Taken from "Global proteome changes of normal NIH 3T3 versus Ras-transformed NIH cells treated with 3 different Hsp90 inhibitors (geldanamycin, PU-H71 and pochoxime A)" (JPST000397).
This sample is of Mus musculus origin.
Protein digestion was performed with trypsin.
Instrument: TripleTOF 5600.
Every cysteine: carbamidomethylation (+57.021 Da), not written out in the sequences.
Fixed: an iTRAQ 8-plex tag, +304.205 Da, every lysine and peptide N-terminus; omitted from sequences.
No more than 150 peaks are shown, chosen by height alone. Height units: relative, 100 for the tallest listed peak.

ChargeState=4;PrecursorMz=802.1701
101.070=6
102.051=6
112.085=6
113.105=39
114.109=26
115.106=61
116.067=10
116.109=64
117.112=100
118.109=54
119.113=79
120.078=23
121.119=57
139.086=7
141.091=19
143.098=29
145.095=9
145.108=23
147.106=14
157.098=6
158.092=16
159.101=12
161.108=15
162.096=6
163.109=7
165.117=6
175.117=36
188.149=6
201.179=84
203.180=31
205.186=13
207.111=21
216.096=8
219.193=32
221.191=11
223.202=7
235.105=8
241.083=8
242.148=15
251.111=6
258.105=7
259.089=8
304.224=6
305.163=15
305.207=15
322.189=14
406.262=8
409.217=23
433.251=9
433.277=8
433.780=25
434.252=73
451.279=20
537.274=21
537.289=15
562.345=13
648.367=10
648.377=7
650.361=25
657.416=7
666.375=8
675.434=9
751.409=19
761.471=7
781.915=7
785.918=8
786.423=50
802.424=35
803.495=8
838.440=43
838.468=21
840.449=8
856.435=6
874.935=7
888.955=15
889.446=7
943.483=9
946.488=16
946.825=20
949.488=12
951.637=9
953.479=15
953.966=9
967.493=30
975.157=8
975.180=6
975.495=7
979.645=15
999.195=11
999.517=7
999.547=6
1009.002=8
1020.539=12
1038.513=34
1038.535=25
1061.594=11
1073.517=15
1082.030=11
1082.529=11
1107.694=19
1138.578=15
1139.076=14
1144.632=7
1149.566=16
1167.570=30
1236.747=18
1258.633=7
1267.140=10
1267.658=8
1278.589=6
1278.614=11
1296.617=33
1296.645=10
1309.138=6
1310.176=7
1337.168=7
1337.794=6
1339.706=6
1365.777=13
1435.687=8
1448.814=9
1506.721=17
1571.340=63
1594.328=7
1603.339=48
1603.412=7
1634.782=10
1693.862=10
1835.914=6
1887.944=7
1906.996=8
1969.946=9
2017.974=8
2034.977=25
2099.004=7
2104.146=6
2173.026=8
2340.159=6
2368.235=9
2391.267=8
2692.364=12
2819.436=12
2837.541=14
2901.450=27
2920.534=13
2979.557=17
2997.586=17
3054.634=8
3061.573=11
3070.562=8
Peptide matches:
  EKLQEEM(ox)LQREEAESTLQSFR (confidence 99%)
Mods: oxidation on M7 | Theoretical neutral mass: 3204.6546 Da | Explained intensity: 47% | Bond coverage: 18 of 20 | Source protein: Vimentin (Vim, P20152) | Protein's organism: Mus musculus
Peak labels: 101.070 = imm Q, 113.105 = reporter, 114.109 = reporter, 115.106 = reporter, 116.109 = reporter, 117.112 = reporter, 118.109 = reporter, 119.113 = reporter, 121.119 = reporter, 158.092 = y1-17, 175.117 = y1, 305.163 = y2-17, 322.189 = y2, 406.262 = a1, 409.217 = y3, 433.780 = b2(2+), 434.252 = b1, 537.274 = y4, 650.361 = y5, 751.409 = y6, 803.495 = internal KLQE, 838.440 = y7, 949.488 = y8-18, 951.637 = a3, 967.493 = y8, 979.645 = b3, 1038.513 = y9, 1107.694 = b4, 1149.566 = y10-18, 1167.570 = y10, 1236.747 = b5, 1278.614 = y11-18, 1296.617 = y11, 1337.794 = a6, 1365.777 = b6, 1435.687 = y12-17, 1448.814 = b7-64, 1603.339 = precursor(2+), 1693.862 = y14, 1969.946 = y16, 2034.977 = y17-64, 2099.004 = y17, 2104.146 = b12-64, 2340.159 = y19, 2368.235 = b14, 2391.267 = b15-64